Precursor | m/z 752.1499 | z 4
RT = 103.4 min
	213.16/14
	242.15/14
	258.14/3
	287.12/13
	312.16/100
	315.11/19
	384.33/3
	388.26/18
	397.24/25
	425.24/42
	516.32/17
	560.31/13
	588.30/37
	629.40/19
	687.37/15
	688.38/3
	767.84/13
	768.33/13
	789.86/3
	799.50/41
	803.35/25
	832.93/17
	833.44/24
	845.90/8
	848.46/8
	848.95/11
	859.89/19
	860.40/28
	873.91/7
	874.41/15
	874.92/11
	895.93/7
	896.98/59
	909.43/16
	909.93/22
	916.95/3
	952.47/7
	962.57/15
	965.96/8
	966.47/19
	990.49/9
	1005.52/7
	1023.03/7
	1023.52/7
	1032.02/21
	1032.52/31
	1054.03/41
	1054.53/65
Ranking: {"IVPVDIYVPGC[+57.0215]PPTAEALLYGLLQLQK plus a calcium ion in place of two protons (+37.947 Da), site not determined": "about even"}
Neutral mass: 3004.570 Da
Ion assignments: b2 213.16; y2-NH3 258.14; internal PVD 312.16; internal PGC[+57.0215] 315.11; y3 388.26; internal PVDI 425.24; y4 516.32; internal PVDIY 588.30; y5 629.40; internal PVDIYV 687.37; y7 799.50; y15++ 848.46; y15++ isotope 848.95; y16++ 896.98; y8 962.57; y18++ 1005.52; y19++ 1054.03; y19++ isotope 1054.53

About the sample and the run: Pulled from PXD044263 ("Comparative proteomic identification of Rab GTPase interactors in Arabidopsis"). This sample is of Arabidopsis thaliana origin. Sample conditions: strain: Col-0; material: roots; treatment: naphthyl acetic acid; dose: 5 µM; time: 3 days after treatment (17 days growth); medium: 0.3x Murashige and Skoog, 1% sucrose, liquid; extract: anti-GFP co-immunoprecipitation of crosslinked microsomes. Enzyme used for proteolysis: trypsin. MS/MS acquired on Q Exactive.